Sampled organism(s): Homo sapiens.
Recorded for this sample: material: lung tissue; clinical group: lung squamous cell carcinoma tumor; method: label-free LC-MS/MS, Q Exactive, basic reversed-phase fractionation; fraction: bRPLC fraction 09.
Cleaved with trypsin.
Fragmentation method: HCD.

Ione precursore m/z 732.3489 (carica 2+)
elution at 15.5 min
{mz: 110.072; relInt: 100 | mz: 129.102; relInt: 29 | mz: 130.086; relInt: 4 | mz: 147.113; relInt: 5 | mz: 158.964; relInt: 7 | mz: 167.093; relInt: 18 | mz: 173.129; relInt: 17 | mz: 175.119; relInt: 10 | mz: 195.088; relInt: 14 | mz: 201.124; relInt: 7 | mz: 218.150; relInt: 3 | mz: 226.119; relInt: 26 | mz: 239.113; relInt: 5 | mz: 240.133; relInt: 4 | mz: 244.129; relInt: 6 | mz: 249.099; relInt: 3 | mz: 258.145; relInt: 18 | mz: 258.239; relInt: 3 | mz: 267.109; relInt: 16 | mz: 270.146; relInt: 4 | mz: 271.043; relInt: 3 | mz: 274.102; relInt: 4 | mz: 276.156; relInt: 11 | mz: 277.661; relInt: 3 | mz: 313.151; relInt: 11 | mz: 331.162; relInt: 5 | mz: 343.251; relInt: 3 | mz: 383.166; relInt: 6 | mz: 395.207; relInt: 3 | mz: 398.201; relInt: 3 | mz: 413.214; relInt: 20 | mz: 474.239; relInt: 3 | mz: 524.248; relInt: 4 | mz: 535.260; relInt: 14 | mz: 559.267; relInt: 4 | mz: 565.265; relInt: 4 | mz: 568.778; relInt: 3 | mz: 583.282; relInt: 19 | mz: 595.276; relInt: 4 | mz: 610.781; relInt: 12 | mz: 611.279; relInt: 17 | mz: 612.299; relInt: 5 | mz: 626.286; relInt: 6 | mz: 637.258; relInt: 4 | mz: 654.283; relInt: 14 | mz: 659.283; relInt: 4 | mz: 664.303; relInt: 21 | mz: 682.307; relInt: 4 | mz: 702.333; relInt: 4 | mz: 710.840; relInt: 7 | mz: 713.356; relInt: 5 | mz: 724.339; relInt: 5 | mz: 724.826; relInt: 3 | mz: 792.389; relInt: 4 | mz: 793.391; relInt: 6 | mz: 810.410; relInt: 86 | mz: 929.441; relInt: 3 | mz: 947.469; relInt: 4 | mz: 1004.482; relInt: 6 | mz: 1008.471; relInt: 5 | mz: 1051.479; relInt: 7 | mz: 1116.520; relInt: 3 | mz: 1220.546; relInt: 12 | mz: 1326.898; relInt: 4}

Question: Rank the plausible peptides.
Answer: [+43.0058]-SLSEGHPTAQHEK
Confidence: 99%

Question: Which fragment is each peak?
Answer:
m/z 147.11: y1
m/z 276.16: y2
m/z 413.21: y3
m/z 713.36: y6
m/z 810.41: y7
m/z 947.47: y8
m/z 474.24: y8++
m/z 1004.48: y9
m/z 610.78: y11++
m/z 244.13: b2
m/z 331.16: b3
m/z 654.28: b6
m/z 1051.48: b10
m/z 129.10: y1-H2O
m/z 130.09: y1-NH3
m/z 258.15: y2-H2O
m/z 395.21: y3-H2O
m/z 524.25: y4-NH3
m/z 595.28: y5-NH3
m/z 793.39: y7-NH3
m/z 226.12: b2-H2O
m/z 313.15: b3-H2O
m/z 626.29: a6
m/z 167.09: int. GH-CO
m/z 173.13: int. LS-CO
m/z 195.09: int. GH
m/z 201.12: int. LS
m/z 239.11: int. HE-CO
m/z 249.10: int. HE-H2O
m/z 267.11: int. HE
m/z 270.15: int. PTA
m/z 274.10: int. SEG
m/z 398.20: int. PTAQ
m/z 535.26: int. PTAQH
m/z 664.30: int. PTAQHE
m/z 110.07: H immonium
m/z 611.28: y11++ M+1